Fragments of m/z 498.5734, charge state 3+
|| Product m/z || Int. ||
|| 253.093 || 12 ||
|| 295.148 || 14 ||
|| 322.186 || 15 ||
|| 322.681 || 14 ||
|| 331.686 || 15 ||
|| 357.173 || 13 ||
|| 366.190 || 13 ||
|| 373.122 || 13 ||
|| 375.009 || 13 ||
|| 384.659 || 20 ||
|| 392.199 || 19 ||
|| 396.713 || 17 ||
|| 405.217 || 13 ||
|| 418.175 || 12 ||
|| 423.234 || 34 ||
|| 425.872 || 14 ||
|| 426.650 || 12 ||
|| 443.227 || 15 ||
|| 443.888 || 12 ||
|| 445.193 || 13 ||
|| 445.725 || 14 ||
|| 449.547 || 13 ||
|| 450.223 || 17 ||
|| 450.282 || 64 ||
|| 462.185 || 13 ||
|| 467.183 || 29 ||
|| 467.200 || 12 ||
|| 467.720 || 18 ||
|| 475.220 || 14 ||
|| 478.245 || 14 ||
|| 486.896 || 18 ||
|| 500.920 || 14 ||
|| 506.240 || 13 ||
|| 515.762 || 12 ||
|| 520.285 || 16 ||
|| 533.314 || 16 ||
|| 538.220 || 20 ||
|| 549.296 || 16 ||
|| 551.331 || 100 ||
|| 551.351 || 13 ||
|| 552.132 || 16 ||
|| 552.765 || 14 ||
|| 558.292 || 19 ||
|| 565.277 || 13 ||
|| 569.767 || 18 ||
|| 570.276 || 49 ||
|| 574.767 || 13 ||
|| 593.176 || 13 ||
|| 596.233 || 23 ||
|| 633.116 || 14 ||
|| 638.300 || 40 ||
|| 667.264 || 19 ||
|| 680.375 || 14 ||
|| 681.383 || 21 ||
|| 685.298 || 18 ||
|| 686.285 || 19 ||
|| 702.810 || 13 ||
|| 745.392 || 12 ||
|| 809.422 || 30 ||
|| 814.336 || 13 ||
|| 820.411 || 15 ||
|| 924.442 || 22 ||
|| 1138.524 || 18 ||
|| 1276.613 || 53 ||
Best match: FAHDVDEETFRK
ID confidence: 99%
Modifications: none; Elemental formula: C66H96N18O22; Error: +2.5 ppm; Matched intensity: 37%; Cleavages seen: 8 of 11; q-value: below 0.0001; Source protein: UDP-3-O-acyl-N-acetylglucosamine deacetylase (lpxC, Q57C85); Location: 171-182; Neutral mass: 1492.698 Da
Ions assigned:
| m/z | ion |
|---|---|
| 331.686 | y5-H2O++ |
| 405.217 | y6++ |
| 425.872 | y10+++ |
| 449.547 | y11+++ |
| 450.282 | y3+ |
| 533.314 | y4-H2O+ |
| 551.331 | y4+ |
| 569.767 | y9++ |
| 570.276 | b5+ |
| 638.300 | y10++ |
| 680.375 | y5+ |
| 685.298 | b6+ |
| 809.422 | y6+ |
| 814.336 | b7+ |
| 924.442 | y7+ |
| 1138.524 | y9+ |

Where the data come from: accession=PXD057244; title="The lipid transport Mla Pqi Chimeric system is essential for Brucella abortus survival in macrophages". Organism of origin: Brucella abortus. The sample: material: cell lysate; extract: Strep-tag affinity pull-down of MpcA (MagStrep XT beads). Cleaved with trypsin. MS instrument: timsTOF Pro.